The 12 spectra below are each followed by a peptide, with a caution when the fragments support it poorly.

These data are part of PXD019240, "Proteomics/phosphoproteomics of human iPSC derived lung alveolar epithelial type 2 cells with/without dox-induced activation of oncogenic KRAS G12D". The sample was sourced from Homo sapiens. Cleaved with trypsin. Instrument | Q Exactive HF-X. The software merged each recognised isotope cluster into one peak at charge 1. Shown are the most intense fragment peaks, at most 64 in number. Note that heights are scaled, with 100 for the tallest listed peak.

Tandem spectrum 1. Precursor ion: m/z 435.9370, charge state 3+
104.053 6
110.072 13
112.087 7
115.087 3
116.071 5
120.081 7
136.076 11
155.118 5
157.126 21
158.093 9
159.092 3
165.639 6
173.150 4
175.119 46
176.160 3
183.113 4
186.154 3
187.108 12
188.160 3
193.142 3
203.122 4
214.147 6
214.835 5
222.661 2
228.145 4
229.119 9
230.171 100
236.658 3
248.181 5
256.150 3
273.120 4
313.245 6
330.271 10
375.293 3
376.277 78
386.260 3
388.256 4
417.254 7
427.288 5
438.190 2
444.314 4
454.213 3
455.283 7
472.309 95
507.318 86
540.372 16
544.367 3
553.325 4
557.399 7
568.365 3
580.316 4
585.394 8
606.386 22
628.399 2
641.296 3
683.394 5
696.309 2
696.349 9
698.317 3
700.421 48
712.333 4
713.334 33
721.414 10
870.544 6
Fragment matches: 104.053 = immonium M; 228.145 = b2-NH3²⁺; 229.119 = LD internal; 230.171 = whole tag; 236.658 = b2²⁺; 330.271 = a1; 376.277 = y1; 444.314 = a2; 455.283 = b2-NH3; 472.309 = b2; 507.318 = y2; 557.399 = a3; 568.365 = b3-NH3; 585.394 = b3; 606.386 = y3; 683.394 = b4-NH3; 700.421 = b4; 721.414 = y4
First choice: K[TMT6plex]NLDVMK[TMT6plex]
Estimated confidence: 55%
Other possibilities: [TMT6plex]-KNLDVMK[TMT6plex] (confidence 20%)

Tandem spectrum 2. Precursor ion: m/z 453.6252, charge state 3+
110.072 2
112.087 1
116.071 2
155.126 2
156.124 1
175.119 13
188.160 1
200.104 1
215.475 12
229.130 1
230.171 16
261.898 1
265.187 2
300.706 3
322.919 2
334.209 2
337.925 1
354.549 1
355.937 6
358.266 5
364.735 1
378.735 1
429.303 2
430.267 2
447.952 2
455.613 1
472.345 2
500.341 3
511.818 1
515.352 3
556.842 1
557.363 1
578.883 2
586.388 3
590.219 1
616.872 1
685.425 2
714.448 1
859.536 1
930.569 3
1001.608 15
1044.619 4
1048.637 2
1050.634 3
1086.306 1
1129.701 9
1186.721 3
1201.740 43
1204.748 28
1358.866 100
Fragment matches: 112.087 = immonium R-NH3; 175.119 = y1; 230.171 = whole tag; 334.209 = b6-H2O²⁺; 358.266 = b1; 378.735 = b7²⁺; 429.303 = b2; 430.267 = y7²⁺; 447.952 = precursor-NH3³⁺; 472.345 = a3; 500.341 = b3; 515.352 = y2-NH3; 557.363 = b4; 586.388 = y3-NH3; 685.425 = b6; 714.448 = y5-NH3; 859.536 = y7; 930.569 = y8; 1001.608 = y9; 1358.866 = precursor
First choice: [TMT6plex]-KAAGAGAAK[TMT6plex]R
Estimated confidence: 90%
Other possibilities: none
Matched intensity: 56% | Cleavages seen: 7 of 9 | Order not shown by the fragments: A5-G6, A8-K9

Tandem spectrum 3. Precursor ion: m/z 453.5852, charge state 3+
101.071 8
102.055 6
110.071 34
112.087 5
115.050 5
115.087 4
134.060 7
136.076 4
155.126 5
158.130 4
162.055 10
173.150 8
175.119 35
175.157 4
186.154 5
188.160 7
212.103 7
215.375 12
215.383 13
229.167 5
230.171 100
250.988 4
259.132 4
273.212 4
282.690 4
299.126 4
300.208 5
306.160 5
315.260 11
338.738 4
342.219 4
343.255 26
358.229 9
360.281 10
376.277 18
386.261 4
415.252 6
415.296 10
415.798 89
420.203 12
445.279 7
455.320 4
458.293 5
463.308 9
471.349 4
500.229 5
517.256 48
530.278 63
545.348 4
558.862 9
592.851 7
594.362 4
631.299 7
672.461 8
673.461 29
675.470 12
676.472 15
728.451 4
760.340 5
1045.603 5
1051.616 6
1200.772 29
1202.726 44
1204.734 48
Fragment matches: 101.071 = immonium Q; 102.055 = immonium E; 112.087 = immonium R-NH3; 175.119 = y1; 230.171 = whole tag; 259.132 = y4²⁺; 300.208 = b3²⁺; 306.160 = y2; 420.203 = y3; 471.349 = b2; 500.229 = y4-NH3; 517.256 = y4; 631.299 = y5; 728.451 = b4; 760.340 = y6
First choice: LK[TMT6plex]QENPNMR
Estimated confidence: 90%
Other possibilities: none
Matched intensity: 28% | Cleavages seen: 7 of 8 | Order not shown by the fragments: L1-K2

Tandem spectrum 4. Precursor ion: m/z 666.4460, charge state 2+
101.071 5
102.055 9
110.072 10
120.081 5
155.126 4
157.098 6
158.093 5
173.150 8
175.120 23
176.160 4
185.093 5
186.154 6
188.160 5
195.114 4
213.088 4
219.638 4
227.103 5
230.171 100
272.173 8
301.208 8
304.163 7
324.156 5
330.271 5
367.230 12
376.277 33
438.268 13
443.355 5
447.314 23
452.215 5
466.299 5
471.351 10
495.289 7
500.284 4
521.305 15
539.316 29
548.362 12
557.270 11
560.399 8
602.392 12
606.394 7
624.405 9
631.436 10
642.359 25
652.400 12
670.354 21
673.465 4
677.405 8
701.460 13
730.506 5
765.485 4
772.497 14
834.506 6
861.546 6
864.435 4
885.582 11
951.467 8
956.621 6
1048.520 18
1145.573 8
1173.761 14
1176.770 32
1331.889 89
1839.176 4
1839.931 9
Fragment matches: 230.171 = whole tag; 330.271 = a1; 376.277 = y1; 443.355 = a2; 447.314 = y2; 471.351 = b2; 560.399 = y3; 602.392 = b3; 631.436 = y4; 673.465 = a4; 701.460 = b4; 730.506 = y5; 772.497 = b5; 861.546 = y6; 885.582 = b6; 956.621 = b7; 1331.889 = precursor
First choice: K[TMT6plex]LMVALAK[TMT6plex]
Estimated confidence: 70%
Other possibilities: [TMT6plex]-KLMVALAK[TMT6plex] (confidence 20%)

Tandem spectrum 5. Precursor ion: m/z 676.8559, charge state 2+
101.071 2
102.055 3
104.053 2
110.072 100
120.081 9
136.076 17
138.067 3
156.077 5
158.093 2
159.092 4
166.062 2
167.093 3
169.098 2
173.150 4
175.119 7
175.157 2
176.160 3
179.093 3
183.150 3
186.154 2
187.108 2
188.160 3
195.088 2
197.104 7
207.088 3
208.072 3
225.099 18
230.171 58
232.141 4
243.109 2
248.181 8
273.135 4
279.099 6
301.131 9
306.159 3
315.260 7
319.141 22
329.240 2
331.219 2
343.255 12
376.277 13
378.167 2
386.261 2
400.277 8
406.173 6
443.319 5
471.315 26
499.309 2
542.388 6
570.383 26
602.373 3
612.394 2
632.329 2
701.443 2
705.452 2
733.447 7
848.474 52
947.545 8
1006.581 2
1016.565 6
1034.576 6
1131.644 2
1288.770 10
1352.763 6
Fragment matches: 110.072 = immonium H; 136.076 = immonium Y; 169.098 = VS-H2O internal; 187.108 = VS internal; 197.104 = SH-CO internal; 207.088 = SH-H2O internal; 225.099 = SH internal; 230.171 = whole tag; 279.099 = YD internal; 301.131 = y2-H2O; 315.260 = a1; 319.141 = y2; 343.255 = b1; 378.167 = VYD internal; 400.277 = b2; 406.173 = y3; 443.319 = a3; 471.315 = b3; 542.388 = a4; 570.383 = b4; 705.452 = a5; 733.447 = b5; 848.474 = b6; 947.545 = b7; 1006.581 = a8; 1016.565 = b8-H2O; 1034.576 = b8
First choice: [TMT6plex]-LGAVYDVSHY
Estimated confidence: 99%
Other possibilities: none
Matched intensity: 76% | Cleavages seen: 8 of 9 | Order not shown by the fragments: H9-Y10

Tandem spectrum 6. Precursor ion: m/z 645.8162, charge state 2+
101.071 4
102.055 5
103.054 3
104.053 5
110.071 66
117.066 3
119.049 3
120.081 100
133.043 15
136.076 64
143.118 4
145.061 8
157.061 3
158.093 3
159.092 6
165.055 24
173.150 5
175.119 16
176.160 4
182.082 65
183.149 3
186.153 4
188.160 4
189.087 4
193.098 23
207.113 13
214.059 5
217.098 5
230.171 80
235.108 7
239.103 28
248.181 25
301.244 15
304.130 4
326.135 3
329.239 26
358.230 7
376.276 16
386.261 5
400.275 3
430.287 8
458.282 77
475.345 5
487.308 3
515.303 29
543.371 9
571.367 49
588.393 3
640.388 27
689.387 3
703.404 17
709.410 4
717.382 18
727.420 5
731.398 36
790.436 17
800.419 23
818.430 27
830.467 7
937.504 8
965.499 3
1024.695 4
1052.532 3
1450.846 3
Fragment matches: 102.055 = immonium E; 117.066 = SG-CO internal; 120.081 = immonium F; 133.043 = immonium C(cam); 136.076 = immonium Y; 145.061 = SG internal; 182.082 = y1; 207.113 = SF-CO internal; 217.098 = SF-H2O internal; 230.171 = whole tag; 235.108 = SF internal; 239.103 = y2; 301.244 = a1; 326.135 = y3; 329.239 = b1; 430.287 = a2; 458.282 = b2; 543.371 = a3; 571.367 = b3; 703.404 = a4; 731.398 = b4; 790.436 = a5; 800.419 = b5-H2O; 818.430 = b5; 937.504 = a6; 965.499 = b6; 1052.532 = b7
First choice: [TMT6plex]-VELC[Carbamidomethyl]SFSGY
Estimated confidence: 99%
Other possibilities: none
Matched intensity: 67% | Cleavages seen: 8 of 8 | Order not shown by the fragments: none

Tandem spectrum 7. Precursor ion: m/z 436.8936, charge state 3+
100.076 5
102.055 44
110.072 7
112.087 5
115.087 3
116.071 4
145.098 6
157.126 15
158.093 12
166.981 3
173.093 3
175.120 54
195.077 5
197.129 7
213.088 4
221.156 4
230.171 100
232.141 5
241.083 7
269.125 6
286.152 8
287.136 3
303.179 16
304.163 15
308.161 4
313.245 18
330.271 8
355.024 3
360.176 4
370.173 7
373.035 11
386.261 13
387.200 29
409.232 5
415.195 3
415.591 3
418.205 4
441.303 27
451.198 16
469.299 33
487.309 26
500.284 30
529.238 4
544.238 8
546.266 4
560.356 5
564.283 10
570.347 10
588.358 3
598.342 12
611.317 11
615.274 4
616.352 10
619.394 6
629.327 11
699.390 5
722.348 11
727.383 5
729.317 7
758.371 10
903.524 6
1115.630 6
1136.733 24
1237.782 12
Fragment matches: 102.055 = a1; 112.087 = immonium R-NH3; 158.093 = y1-NH3; 175.120 = y1; 230.171 = whole tag; 286.152 = y2-H2O; 287.136 = y2-NH3; 304.163 = y2; 387.200 = y3-CH4SO; 451.198 = y3; 469.299 = b2-H2O; 487.309 = b2; 500.284 = y4-CH4SO; 564.283 = y4; 588.358 = a3; 598.342 = b3-H2O; 616.352 = b3; 629.327 = y5-CH4SO; 727.383 = b4-H2O; 758.371 = y6-CH4SO; 1115.630 = y7-CH4SO
First choice: EK[TMT6plex]EELM[Oxidation]ER
Estimated confidence: 99%
Other possibilities: none
Matched intensity: 57% | Cleavages seen: 6 of 7 | Order not shown by the fragments: E1-K2

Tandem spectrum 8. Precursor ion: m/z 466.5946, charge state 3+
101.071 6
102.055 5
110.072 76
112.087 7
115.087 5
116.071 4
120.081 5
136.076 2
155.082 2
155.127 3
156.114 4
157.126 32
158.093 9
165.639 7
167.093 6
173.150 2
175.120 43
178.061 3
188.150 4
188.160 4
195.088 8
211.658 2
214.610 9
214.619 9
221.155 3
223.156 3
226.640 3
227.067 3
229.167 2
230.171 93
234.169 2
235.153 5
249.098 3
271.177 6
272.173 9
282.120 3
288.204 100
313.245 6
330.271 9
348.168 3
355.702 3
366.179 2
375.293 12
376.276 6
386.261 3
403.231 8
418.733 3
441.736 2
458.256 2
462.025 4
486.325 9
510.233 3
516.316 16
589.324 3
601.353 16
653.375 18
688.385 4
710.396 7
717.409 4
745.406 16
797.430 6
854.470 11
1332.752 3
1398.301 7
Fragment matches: 101.071 = immonium Q; 110.072 = immonium H; 112.087 = immonium R-NH3; 158.093 = y1-NH3; 167.093 = GH-CO internal; 175.120 = y1; 195.088 = GH internal; 230.171 = whole tag; 235.153 = b2-NH3²⁺; 271.177 = y2-NH3; 282.120 = SGH internal; 288.204 = y2; 330.271 = a1; 355.702 = y6²⁺; 366.179 = HLD internal; 403.231 = y3; 441.736 = b6²⁺; 486.325 = b2; 516.316 = y4; 601.353 = b3; 653.375 = y5; 688.385 = b4; 710.396 = y6; 717.409 = a5; 745.406 = b5; 797.430 = y7
First choice: K[TMT6plex]QDSGHLDLR
Estimated confidence: 95%
Other possibilities: none
Matched intensity: 71% | Cleavages seen: 8 of 9 | Order not shown by the fragments: K1-Q2

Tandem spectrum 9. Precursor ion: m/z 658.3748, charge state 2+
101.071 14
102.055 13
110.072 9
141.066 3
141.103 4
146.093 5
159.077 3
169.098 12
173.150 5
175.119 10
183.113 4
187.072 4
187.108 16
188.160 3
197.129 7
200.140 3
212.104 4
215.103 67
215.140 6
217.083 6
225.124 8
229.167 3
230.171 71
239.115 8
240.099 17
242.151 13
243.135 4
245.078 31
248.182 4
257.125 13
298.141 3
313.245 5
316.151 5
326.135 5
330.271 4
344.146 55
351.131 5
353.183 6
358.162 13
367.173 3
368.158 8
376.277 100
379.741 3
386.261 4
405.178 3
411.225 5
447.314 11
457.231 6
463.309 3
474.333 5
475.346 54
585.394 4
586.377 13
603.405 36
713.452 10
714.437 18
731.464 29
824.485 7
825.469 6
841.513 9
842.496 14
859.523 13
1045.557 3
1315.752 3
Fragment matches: 101.071 = immonium Q; 102.055 = immonium E; 187.108 = a2; 215.103 = b2; 215.140 = EL-CO internal; 217.083 = DE-CO internal; 225.124 = EL-H2O internal; 230.171 = whole tag; 242.151 = LQ internal; 243.135 = EL internal; 245.078 = DE internal; 257.125 = QQ internal; 316.151 = a3; 326.135 = b3-H2O; 344.146 = b3; 358.162 = DEL internal; 376.277 = y1; 457.231 = b4; 475.346 = y2; 585.394 = y3-H2O; 586.377 = y3-NH3; 603.405 = y3; 713.452 = y4-H2O; 714.437 = y4-NH3; 731.464 = y4; 842.496 = y5-NH3; 859.523 = y5; 1315.752 = precursor
First choice: VDELQQQVK[TMT6plex]
Estimated confidence: 99%
Other possibilities: none
Matched intensity: 76% | Cleavages seen: 7 of 8 | Order not shown by the fragments: V1-D2

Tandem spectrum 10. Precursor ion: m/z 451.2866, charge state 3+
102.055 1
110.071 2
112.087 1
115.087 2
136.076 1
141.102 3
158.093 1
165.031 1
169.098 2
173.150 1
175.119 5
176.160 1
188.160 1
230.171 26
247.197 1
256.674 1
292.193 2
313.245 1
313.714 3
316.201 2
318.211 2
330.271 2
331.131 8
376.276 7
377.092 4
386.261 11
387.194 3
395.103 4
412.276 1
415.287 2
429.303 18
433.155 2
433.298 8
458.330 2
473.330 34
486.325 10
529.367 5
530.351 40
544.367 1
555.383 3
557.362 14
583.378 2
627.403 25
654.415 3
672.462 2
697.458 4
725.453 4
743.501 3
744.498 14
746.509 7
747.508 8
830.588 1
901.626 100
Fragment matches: 230.171 = whole tag; 330.271 = a1; 376.276 = y1; 415.287 = b2; 433.298 = y2; 458.330 = a3; 486.325 = b3; 529.367 = a4; 530.351 = y3; 557.362 = b4; 627.403 = y4; 654.415 = b5; 697.458 = a6; 725.453 = b6
First choice: K[TMT6plex]GAAPAPPGK[TMT6plex]
Estimated confidence: 85%
Other possibilities: [TMT6plex]-KGAAPAPPGK[TMT6plex] (confidence 10%)
Matched intensity: 37% | Cleavages seen: 8 of 9 | Order not shown by the fragments: K1-G2

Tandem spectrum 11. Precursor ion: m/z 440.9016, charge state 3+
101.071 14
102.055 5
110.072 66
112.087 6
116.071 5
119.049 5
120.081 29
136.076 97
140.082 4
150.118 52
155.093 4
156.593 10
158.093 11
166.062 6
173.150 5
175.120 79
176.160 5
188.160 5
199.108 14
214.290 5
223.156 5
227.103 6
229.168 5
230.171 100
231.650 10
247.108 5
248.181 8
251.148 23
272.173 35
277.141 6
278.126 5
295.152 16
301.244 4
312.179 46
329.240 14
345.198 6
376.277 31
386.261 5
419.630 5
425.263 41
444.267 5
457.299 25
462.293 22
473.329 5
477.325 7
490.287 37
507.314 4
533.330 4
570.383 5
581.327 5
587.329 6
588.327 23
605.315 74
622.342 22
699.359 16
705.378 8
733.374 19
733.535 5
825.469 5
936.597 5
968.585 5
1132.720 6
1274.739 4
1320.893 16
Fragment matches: 101.071 = immonium Q; 110.072 = immonium H; 112.087 = immonium R-NH3; 136.076 = immonium Y; 156.593 = y2²⁺; 158.093 = y1-NH3; 175.120 = y1; 230.171 = whole tag; 295.152 = y2-NH3; 312.179 = y2; 425.263 = y3; 462.293 = a2; 490.287 = b2; 588.327 = y4; 605.315 = b3; 699.359 = y5-NH3; 705.378 = a4; 733.374 = b4
First choice: [TMT6plex]-PYDQYLHR
Estimated confidence: 99%
Other possibilities: none
Matched intensity: 60% | Cleavages seen: 6 of 7 | Order not shown by the fragments: P1-Y2

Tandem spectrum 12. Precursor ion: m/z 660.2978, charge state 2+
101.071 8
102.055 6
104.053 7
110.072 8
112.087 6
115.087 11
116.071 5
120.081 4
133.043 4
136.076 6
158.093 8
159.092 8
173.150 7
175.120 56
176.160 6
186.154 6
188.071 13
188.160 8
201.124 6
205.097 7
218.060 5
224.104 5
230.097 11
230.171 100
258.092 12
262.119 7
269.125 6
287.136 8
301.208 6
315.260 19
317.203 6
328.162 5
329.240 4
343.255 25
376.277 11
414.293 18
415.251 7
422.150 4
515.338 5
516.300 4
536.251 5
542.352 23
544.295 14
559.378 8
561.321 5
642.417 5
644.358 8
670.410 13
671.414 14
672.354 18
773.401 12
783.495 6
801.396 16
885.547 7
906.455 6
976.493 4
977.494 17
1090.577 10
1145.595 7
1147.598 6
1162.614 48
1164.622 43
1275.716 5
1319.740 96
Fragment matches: 101.071 = immonium Q; 102.055 = immonium E; 133.043 = immonium C(cam); 159.092 = immonium W; 205.097 = y1; 230.171 = whole tag; 262.119 = y2; 301.208 = b1; 415.251 = b2; 422.150 = y3; 516.300 = a3; 544.295 = b3; 644.358 = a4; 672.354 = b4; 773.401 = a5; 801.396 = b5
First choice: [TMT6plex]-ANEQEPC[Carbamidomethyl]GW
Estimated confidence: 90%
Other possibilities: none
Matched intensity: 27% | Cleavages seen: 8 of 8 | Order not shown by the fragments: none